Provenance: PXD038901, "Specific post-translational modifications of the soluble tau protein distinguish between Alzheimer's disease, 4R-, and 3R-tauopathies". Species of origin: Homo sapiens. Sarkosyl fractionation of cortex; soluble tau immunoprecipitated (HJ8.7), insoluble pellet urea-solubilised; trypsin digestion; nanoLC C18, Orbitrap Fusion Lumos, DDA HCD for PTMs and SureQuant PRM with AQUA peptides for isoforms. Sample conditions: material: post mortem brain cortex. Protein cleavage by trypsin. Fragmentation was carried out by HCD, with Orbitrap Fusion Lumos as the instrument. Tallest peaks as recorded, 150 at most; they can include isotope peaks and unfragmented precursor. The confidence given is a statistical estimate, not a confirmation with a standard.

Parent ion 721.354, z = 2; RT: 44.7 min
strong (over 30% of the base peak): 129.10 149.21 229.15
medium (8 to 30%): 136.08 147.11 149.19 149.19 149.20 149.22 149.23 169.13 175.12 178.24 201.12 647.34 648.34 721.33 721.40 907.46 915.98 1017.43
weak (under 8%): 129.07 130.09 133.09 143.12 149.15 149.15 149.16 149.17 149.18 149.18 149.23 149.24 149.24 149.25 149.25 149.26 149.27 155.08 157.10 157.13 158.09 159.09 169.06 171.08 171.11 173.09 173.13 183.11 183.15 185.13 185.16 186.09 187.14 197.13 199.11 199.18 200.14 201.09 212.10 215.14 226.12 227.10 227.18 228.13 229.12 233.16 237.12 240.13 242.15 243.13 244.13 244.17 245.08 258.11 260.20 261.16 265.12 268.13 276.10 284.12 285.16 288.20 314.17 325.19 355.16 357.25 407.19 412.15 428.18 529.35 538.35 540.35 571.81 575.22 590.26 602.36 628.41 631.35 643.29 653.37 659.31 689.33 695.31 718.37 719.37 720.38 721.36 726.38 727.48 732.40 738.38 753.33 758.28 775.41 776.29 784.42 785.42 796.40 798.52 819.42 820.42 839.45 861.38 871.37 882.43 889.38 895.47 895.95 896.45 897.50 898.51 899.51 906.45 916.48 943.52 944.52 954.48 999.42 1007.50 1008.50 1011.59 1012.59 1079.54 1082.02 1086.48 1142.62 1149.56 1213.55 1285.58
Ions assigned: 229.15: y2 +PI; 265.12: b2 +TY; 428.18: b3 +Y; 575.22: b4 +M(ox); 776.29: b7 +SGG; 889.38: b8 +L; 1017.43: b9 +Q; 1213.55: b11 +PV; 758.28: b7-H2O; 871.37: b8-H2O; 999.42: b9-H2O; 1149.56: b11-CH4SO; 237.12: a2; 861.38: a8; 228.13: internal-GGL; 325.19: internal-QPV; 136.08: imm Y
Match: TYYM(ox)SGGLQPVPI
Chance of being right: 70%
Measured neutral mass: 1440.693 Da